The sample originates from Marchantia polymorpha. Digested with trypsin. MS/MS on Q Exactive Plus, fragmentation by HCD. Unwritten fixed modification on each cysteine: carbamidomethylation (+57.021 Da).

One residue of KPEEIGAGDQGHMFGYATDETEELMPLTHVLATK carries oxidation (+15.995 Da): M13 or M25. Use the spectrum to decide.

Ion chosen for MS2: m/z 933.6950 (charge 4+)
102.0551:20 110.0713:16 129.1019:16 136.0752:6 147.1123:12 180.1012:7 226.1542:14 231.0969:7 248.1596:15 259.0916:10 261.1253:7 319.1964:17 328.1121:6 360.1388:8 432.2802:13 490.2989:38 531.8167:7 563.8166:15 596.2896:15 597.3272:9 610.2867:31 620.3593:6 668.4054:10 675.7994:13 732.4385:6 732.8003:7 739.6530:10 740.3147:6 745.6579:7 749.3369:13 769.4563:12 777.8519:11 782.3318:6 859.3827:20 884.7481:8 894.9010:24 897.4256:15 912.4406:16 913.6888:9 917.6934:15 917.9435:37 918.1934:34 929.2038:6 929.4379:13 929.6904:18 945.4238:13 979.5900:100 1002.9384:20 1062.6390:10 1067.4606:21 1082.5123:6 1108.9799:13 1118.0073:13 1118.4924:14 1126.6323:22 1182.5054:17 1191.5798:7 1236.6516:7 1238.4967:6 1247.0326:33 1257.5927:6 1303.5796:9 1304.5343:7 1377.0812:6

Evidence: b17++ at 894.9010, y10 at 1126.6323 and b23++ at 1247.0326. Fits M25. Does not fit M13. Answer: M25 (KPEEIGAGDQGHMFGYATDETEELM(+15.99)PLTHVLATK).

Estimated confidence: very strong, 99%
Explained peaks: 102.0551 immonium E, 110.0713 immonium H, 129.1019 y1-H2O, 136.0752 immonium Y, 147.1123 y1, 226.1542 b2, 231.0969 int. ET, 248.1596 y2, 259.0916 int. EE, 261.1253 int. LM(+15.99), 319.1964 y3, 360.1388 int. ETE, 432.2802 y4, 490.2989 y9++, 531.8167 y10-CH4SO++, 563.8166 y10++, 597.3272 b5, 610.2867 b12++, 620.3593 y11++, 668.4054 y6, 745.6579 b21+++, 749.3369 b14++, 769.4563 y7, 777.8519 b15++, 859.3827 b16++, 894.9010 b17++, 897.4256 b9, 917.6934 precursor-CH4SO++++, 917.9435 precursor-CH4SO++++ isotope, 918.1934 precursor-CH4SO++++ 2nd isotope, 929.4379 precursor-NH3++++, 929.6904 precursor-NH3++++ isotope, 945.4238 b18++, 979.5900 y9, 1002.9384 b19++, 1067.4606 b20++, 1082.5123 b11, 1108.9799 b21-H2O++, 1126.6323 y10, 1182.5054 b22++, 1191.5798 y21++, 1247.0326 b23++, 1377.0812 b25++